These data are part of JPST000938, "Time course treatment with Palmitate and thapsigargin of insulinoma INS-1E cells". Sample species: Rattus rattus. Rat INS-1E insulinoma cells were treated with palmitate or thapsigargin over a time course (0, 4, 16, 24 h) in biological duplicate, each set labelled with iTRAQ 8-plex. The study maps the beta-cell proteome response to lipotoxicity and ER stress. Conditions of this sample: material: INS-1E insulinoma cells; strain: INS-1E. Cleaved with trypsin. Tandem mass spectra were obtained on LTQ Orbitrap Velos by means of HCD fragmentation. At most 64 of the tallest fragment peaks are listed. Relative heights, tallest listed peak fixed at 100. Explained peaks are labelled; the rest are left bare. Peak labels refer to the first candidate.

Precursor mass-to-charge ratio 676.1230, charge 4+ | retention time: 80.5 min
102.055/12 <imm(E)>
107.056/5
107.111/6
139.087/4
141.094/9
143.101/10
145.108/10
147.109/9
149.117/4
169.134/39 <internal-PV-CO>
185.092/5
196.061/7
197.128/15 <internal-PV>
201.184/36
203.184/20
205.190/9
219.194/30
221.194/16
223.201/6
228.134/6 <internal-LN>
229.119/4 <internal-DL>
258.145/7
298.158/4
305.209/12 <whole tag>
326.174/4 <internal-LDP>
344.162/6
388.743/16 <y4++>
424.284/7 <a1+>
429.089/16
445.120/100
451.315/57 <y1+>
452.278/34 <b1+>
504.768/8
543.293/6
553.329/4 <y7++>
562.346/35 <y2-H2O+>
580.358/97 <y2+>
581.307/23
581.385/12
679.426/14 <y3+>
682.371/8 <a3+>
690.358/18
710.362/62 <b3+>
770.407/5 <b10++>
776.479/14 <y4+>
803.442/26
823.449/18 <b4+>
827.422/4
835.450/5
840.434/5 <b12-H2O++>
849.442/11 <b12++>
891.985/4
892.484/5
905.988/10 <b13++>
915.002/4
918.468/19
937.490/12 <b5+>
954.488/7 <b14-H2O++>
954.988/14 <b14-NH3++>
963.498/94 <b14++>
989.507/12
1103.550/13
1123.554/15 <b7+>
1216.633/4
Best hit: [iTRAQ8plex]-FEELNADLFRGTLDPVEK[iTRAQ8plex]
Conf.: high
Calculated mass: 2700.4584 Da
Intensity explained: 57%
Bonds covered: 13 of 17
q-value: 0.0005
Order not fixed by the main ion series: A6-D7, L8-R10